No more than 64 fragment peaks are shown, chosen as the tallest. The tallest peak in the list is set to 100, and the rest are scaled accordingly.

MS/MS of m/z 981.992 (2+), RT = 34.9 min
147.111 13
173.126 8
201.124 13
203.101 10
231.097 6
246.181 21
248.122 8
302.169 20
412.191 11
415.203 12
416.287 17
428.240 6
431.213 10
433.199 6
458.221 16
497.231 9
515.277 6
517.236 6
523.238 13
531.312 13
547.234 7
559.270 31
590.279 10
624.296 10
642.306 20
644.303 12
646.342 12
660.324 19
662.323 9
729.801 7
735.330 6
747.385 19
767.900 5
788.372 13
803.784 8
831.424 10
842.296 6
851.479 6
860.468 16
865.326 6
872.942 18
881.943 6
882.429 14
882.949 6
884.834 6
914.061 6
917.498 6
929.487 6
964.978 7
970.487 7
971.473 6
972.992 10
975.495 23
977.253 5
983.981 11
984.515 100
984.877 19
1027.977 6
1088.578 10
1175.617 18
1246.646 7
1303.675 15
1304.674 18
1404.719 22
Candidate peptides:
* SITEQTGASIDLTDDGIVK | 99%
Modifications: none; Explained intensity: 54%; Cleavages seen: 16 of 18; Protein: Polyribonucleotide nucleotidyltransferase (pnp, G4T3D9); Protein's organism: Methylotuvimicrobium alcaliphilum; Neutral mass: 1961.969 Da
Peak labels: y1 (147.111); a2 (173.126); b2 (201.124); internal TE-CO (203.101); internal TE (231.097); y2 (246.181); b3 (302.169); y4 (416.287); b4 (431.213); y5 (531.312); b5 (559.270); b6-H2O (642.306); y6 (646.342); b6 (660.324); y7 (747.385); b8 (788.372); y16++ (831.424); y8 (860.468); y17-H2O++ (872.942); y17++ (881.943); y18-H2O++ (929.487); b10-H2O (970.487); b10-NH3 (971.473); precursor-H2O++ (972.992); y9 (975.495); y10 (1088.578); y11 (1175.617); y12 (1246.646); y13 (1303.675); y13 isotope (1304.674); y14 (1404.719)

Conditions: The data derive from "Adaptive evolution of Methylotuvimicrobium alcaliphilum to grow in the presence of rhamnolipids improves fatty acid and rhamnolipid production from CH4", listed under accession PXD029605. The biological material was derived from Methylotuvimicrobium alcaliphilum 20Z. Sample details: material: cells; medium: Pi medium with methane. Digest: trypsin. Instrument used: 6550 iFunnel Q-TOF LC/MS.